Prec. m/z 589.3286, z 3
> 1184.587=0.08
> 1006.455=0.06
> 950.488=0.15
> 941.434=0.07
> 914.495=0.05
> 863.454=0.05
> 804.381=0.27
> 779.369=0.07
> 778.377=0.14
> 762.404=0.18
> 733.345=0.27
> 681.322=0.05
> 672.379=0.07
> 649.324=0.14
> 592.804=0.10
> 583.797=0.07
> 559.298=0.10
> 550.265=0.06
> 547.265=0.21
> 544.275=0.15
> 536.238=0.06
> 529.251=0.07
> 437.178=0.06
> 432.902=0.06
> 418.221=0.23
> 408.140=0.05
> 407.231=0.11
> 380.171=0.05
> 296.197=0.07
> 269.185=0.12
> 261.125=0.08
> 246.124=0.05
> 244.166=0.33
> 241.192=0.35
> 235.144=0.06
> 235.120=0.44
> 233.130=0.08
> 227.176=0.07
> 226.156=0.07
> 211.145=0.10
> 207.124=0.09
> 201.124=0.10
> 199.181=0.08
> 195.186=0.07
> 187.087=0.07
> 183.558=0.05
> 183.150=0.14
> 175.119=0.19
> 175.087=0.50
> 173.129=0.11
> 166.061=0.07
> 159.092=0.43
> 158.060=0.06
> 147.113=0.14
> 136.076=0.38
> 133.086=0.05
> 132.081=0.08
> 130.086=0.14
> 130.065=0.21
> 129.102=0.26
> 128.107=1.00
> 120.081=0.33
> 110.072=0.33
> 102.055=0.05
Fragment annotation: imm. H at 110.072, a1 at 128.107, y1-H2O at 129.102, y1-NH3 at 130.086, imm. Y at 136.076, y1 at 147.113, y2-H2O at 226.156, a2 at 241.192, y2 at 244.166, b2 at 269.185, y3 at 407.231, internal PHSD at 437.178, y9++ at 544.275, internal PHSDL at 550.265, y10-H2O++ at 583.797, y10++ at 592.804, y7 at 863.454, y8 at 950.488, y10 at 1184.587
Putative peptide: [Acetyl]-LLLSIPHSDLLDYPK, 0.99
Modified residues: acetylation on the N-terminus
Mass error: -1.3 ppm
Intensity explained: 40%
Bond coverage: 8 of 14
Protein: Exportin-7 (XPO7, Q9UIA9)
Residues: 871-885
Neutral mass: 1764.964 Da
Order taken from the database: L1-L2, L3-I5, D9-D12

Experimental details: The sample derives from Homo sapiens. Experimental condition: material: ejaculated spermatozoa. The protein sample was treated with trypsin for digestion. Ions fragmented via HCD.